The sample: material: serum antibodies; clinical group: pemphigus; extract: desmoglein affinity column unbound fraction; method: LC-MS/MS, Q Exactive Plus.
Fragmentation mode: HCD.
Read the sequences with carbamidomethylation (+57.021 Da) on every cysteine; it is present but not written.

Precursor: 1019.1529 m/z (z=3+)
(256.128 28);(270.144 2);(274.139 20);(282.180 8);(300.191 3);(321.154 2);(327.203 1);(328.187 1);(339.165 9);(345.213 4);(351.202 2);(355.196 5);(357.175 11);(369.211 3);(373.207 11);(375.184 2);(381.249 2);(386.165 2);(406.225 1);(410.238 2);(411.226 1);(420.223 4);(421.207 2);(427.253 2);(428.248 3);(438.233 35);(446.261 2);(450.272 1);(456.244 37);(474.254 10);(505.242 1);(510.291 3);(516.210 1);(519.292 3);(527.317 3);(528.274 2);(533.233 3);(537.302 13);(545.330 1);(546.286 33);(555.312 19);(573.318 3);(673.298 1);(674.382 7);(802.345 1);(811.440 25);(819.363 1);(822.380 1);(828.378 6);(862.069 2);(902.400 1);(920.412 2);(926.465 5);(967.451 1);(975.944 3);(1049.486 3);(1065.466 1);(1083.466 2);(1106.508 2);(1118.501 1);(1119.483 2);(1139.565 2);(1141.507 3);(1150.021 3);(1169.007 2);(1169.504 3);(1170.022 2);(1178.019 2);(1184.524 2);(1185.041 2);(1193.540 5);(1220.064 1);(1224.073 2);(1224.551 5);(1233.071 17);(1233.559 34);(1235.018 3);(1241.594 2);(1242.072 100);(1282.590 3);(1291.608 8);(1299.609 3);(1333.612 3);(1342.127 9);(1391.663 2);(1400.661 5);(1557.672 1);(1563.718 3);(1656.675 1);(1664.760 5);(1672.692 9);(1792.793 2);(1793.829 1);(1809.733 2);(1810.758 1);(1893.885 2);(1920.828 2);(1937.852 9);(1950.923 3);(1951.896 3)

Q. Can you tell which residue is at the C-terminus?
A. Lysine, K.

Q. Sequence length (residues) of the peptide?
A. The peptide has 28 residues.

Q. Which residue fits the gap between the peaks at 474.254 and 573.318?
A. The separation is 99.064, consistent with valine (V) at residue mass 99.068.

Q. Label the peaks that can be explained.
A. 1242.07 = y22++, 456.24 = b5-H2O, 1233.56 = y22-NH3++, 546.29 = y5, 256.13 = b3-H2O, 811.44 = y7, 274.14 = b3, 555.31 = b6-H2O, 1233.07 = y22-H2O++, 373.21 = b4, 474.25 = b5, 1342.13 = y24++, 1291.61 = y23++, 282.18 = int(VVT-H2O), 674.38 = y6, 1400.66 = y12, 1193.54 = y21++, 926.47 = y8, 1664.76 = y14, 355.20 = b4-H2O, 345.21 = a4, 1150.02 = y20++, 573.32 = b6, 1049.49 = y18++, 1563.72 = y13, 533.23 = int(PSSNF), 1299.61 = y11, 975.94 = y17++, 1950.92 = y17, 1333.61 = y24-NH3++, 1282.59 = y11-NH3, 300.19 = int(VVT), 1141.51 = y20-NH3++, 386.17 = int(PSSN), 1106.51 = y19++, 1391.66 = b14, 1792.79 = y15, 528.27 = y5-H2O, 1184.52 = y21-H2O++, 1139.57 = y10, 446.26 = a5, 1185.04 = y21-NH3++, 1893.89 = y16, 967.45 = y17-NH3++, 406.23 = y7++, 545.33 = a6

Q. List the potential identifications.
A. SSVVTVPSSNFGTQTYTCNVDHKPSNTK
Assignment confidence: 99%

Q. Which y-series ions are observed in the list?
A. y5, y6, y7, y8, y10, y11, y12, y13, y14, y15, y16, y17, y18, y19, y20, y21, y22, y23 and y24.